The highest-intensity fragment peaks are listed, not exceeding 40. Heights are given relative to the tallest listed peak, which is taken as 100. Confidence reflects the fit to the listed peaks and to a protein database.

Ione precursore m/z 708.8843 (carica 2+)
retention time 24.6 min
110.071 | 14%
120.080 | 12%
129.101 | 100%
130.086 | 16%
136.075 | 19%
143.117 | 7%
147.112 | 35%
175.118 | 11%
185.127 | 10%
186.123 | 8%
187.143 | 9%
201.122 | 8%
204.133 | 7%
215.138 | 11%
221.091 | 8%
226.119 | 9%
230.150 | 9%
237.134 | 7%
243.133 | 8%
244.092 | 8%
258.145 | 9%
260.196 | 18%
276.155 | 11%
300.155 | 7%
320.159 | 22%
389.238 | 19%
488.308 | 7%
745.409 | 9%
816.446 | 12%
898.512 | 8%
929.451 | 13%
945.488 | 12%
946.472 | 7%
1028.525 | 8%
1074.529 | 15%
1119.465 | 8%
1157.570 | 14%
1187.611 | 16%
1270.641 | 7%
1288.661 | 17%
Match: KTLEEAGAEVELK
Conf.: 99%
Next best: none close
Modified residues: none; Monoisotopic mass: 1415.7508 Da; Mass error: +2.3 ppm; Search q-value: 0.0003; Neutral mass: 1415.754 Da; Residues the ladder does not order: G7-E9
Peak annotations: y1-H2O at 129.101; y1 at 147.112; y3 at 389.238; y2 at 260.196; y12 at 1288.661; y1-NH3 at 130.086; y11 at 1187.611; y10 at 1074.529; b11 at 1157.570; b9 at 929.451; y8 at 816.446; y9 at 945.488; internal TL at 215.138; b2 at 230.150; y7 at 745.409; internal TL-CO at 187.143; b10 at 1028.525; internal LE at 243.133; y4 at 488.308; b12 at 1270.641; internal AEV at 300.155

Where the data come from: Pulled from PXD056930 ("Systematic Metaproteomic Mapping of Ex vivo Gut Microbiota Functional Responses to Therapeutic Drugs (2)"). Recorded for this sample: organism: human gut metagenome; material: feces (ex vivo cultured gut microbiota). Cleavage enzyme: trypsin. Setup: Orbitrap Exploris 480, HCD.